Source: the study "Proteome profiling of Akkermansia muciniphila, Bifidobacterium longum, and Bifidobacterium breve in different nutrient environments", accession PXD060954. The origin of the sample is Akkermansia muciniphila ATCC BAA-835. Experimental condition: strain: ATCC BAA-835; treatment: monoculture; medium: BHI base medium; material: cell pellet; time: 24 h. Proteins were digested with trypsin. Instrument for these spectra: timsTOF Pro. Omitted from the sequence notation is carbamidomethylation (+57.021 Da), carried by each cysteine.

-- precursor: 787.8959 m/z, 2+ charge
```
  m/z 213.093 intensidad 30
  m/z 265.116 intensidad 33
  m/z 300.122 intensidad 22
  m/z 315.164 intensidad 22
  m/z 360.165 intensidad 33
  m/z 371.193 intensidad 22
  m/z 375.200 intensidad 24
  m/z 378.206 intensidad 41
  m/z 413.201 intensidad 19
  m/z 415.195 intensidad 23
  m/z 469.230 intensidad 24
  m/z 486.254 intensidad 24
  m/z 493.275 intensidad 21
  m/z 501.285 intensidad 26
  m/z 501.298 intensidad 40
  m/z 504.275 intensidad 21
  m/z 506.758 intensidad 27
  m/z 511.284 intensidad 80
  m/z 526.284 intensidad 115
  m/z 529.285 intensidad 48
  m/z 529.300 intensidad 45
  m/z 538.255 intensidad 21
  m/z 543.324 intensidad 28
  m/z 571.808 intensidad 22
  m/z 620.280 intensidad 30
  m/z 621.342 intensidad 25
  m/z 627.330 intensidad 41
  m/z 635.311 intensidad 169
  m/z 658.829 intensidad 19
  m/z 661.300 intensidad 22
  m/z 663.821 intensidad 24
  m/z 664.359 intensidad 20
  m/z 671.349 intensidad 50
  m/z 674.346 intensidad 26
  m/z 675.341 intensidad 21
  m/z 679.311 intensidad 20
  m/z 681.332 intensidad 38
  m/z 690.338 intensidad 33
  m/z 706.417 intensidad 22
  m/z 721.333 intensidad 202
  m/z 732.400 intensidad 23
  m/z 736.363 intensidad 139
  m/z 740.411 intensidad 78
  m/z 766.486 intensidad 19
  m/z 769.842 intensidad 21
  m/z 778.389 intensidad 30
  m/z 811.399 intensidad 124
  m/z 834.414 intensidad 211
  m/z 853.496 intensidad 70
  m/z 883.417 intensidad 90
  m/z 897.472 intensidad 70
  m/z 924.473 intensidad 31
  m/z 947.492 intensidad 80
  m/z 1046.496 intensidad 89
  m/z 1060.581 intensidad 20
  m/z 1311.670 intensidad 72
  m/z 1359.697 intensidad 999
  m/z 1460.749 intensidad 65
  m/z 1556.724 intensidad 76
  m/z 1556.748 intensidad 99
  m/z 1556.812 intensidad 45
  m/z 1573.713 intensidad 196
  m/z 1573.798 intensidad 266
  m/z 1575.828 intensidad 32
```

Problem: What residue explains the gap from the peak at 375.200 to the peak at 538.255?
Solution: The gap is 163.055, which matches tyrosine (Y), residue mass 163.063.

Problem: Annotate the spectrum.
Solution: 635.311 y5, 736.363 y6, 1046.496 y8, 511.284 b5-H2O, 529.300 b5, 674.346 b6-H2O, 375.200 y3, 538.255 y4, 675.341 b6-NH3

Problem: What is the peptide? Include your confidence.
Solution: TLNSLYFTPYNNK, probability 99%

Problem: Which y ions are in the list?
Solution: y3, y4, y5, y6 and y8.